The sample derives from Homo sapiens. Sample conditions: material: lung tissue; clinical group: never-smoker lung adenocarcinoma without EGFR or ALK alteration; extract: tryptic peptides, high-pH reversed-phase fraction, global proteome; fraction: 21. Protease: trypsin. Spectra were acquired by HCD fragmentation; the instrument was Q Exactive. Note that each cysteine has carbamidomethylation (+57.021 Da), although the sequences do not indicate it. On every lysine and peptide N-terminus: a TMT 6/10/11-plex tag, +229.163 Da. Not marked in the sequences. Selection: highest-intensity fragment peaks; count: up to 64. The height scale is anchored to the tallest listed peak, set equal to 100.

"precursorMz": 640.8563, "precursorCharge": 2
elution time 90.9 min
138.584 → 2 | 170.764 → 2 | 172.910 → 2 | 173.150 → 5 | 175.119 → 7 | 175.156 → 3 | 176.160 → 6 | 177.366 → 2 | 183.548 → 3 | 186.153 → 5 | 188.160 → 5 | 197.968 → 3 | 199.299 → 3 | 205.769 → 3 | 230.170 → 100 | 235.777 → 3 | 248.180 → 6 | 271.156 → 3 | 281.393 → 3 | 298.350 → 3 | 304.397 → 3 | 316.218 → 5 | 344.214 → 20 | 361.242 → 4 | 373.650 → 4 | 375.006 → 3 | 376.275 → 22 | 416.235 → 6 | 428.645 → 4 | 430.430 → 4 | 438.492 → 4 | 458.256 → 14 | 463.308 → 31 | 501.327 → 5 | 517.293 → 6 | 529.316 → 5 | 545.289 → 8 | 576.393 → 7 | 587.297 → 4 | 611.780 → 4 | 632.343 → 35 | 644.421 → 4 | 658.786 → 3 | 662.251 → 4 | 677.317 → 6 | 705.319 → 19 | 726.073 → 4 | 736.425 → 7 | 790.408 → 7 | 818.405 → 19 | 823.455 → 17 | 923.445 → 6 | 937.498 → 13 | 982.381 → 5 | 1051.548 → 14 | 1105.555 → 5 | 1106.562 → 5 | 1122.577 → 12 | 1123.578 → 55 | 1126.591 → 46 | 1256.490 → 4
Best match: NNSCLSK - very high, 99%
Mods: only the fixed ones
Elemental formula: C47[13C]8H95N13[15N]2O17S
Precursor mass error: +1.6 ppm
Share of listed intensity explained: 53%
Backbone bonds with an ion: 6 of 6
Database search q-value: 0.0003
Organism: Homo sapiens
Measured neutral mass: 1279.698 Da
Ions assigned: tag ion (230.170); a1+ (316.218); b1+ (344.214); y1+ (376.275); b2+ (458.256); y2+ (463.308); a3+ (517.293); b3+ (545.289); y3+ (576.393); prec-NH3++ (632.343); b4+ (705.319); y4+ (736.425); a5+ (790.408); b5+ (818.405); y5+ (823.455); y6+ (937.498)